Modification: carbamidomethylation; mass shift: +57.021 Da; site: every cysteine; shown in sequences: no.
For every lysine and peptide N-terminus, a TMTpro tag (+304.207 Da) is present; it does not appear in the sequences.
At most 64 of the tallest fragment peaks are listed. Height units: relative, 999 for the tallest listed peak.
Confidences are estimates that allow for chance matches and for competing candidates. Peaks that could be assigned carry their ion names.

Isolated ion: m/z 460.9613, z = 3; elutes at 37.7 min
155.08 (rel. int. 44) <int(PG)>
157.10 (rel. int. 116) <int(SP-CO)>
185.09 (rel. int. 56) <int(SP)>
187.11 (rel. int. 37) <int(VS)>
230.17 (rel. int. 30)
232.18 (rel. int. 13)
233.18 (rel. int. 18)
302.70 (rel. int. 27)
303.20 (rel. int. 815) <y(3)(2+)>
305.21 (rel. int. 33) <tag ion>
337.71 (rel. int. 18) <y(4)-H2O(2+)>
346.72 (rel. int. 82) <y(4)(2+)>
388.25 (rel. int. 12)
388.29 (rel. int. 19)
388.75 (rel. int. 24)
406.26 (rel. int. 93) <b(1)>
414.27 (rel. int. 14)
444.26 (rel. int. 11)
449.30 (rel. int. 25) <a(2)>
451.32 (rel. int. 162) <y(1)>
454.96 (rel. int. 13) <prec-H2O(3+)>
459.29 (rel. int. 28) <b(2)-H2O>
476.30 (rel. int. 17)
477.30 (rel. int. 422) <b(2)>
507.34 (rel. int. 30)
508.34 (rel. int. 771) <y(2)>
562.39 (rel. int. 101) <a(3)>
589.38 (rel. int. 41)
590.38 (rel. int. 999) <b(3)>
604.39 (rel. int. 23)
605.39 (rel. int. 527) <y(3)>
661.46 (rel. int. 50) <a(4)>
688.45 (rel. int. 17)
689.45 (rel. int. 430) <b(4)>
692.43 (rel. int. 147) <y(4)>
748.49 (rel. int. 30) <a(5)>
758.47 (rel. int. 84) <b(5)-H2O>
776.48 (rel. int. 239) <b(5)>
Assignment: TALVSPGK
ID confidence: 99%
Other candidates: none
Modified residues: only the fixed ones; Formula: C50[13C]14H111N11[15N]4O17; Mass error: -0.9 ppm; Backbone bonds with an ion: 7 of 7; From protein: G protein-regulated inducer of neurite outgrowth 1 (Gprin1, Q3UNH4); Species: Mus musculus; Stretches of unproven order: none

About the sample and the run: The origin of the sample is Mus musculus. Sample details: extract: streptavidin-enriched biotinylated proteins; fraction: fraction 9. The digest was prepared with trypsin. Fragmentation method: HCD.